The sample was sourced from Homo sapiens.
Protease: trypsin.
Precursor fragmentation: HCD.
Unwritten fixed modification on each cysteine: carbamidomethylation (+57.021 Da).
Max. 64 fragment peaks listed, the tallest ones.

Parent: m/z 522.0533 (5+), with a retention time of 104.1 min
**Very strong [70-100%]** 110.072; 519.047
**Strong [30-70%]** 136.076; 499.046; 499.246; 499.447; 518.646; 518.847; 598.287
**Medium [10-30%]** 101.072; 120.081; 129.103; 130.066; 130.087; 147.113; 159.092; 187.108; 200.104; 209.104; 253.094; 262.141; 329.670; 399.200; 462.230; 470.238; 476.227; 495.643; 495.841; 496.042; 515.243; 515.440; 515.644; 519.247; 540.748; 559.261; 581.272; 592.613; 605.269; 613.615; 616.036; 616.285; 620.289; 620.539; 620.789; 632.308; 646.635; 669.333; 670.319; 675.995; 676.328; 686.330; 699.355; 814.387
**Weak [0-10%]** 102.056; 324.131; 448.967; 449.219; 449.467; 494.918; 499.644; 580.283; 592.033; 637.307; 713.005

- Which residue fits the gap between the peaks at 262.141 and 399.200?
  It works out to 137.059, which fits histidine (H) (residue mass 137.059).

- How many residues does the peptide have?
  20 amino acid residues.

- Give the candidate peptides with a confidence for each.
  {"DVREWQHEEFYRYVAQAHDK": "confident, 99%"}

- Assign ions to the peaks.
  519.047 [prec-NH3^5 M+2], 110.072 [immonium H], 499.447 [y19^5 M+2], 518.646 [prec-NH3^5], 136.076 [immonium Y], 518.847 [prec-NH3^5 M+1], 499.246 [y19^5 M+1], 499.046 [y19^5], 670.319 [b15+++], 399.200 [y3+], 120.081 [immonium F], 262.141 [y2+], 187.108 [a2+], 814.387 [b6+], 470.238 [y4+], 519.247 [prec-NH3^5 M+3], 253.094 [HD internal], 130.087 [y1-NH3+], 613.615 [b13+++], 147.113 [y1+], 129.103 [y1-H2O+], 646.635 [b14+++], 101.072 [immonium Q], 200.104 [y3++], 559.261 [b12+++], 540.748 [b8++], 686.330 [b5+], 669.333 [y6+], 476.227 [b7++], 605.269 [b9++], 699.355 [y11++], 581.272 [y5-NH3+], 159.092 [immonium W], 209.104 [AH internal], 580.283 [y5-H2O+], 102.056 [immonium E], 713.005 [b16+++], 499.644 [y19^5 M+3], 324.131 [AHD internal]